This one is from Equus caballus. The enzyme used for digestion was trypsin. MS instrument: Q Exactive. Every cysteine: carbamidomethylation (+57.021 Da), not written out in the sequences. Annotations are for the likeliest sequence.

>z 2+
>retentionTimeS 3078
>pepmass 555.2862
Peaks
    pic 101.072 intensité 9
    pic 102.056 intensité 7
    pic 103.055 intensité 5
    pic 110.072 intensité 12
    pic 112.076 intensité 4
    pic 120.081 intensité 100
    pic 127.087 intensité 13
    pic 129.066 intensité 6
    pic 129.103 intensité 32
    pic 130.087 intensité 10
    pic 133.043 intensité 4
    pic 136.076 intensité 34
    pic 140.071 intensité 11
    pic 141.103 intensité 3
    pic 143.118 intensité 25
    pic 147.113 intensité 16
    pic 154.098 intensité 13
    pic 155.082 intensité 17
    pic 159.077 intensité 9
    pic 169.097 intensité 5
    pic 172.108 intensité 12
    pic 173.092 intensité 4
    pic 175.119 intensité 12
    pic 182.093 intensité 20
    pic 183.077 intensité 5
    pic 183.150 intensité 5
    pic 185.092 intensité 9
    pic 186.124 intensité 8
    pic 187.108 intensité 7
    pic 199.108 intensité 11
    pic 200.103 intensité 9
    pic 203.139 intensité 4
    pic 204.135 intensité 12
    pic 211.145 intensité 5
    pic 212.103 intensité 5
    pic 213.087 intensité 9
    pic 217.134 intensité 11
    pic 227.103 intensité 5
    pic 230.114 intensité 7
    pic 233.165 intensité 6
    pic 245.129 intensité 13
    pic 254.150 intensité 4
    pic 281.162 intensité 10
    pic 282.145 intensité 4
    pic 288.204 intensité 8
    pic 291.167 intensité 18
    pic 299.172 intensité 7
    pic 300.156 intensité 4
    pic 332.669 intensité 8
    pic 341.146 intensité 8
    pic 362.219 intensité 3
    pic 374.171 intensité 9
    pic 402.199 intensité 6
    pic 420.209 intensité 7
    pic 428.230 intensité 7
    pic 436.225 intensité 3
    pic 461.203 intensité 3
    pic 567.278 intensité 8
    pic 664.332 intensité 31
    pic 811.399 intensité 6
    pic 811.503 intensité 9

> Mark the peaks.
101.07	a1
102.06	immonium E
120.08	immonium F
129.10	y1-18
130.09	y1-17
147.11	y1
172.11	a2
182.09	b2-18
183.08	b2-17
186.12	y2-18
187.11	y2-17
200.10	b2
204.14	y2
217.13	internal FP-28
245.13	internal FP
281.16	b3-18
282.15	b3-17
291.17	y3
299.17	b3
332.67	y6^2+
374.17	internal PFE
402.20	y4-18
420.21	y4
428.23	b4-18
461.20	internal PFES
567.28	y5
664.33	y6
811.40	y7

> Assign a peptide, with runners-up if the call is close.
QAVFPFESGK (prob. 99%)

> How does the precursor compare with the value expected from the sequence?
m/z calculated: 555.2849. Resulting error: +2.3 ppm.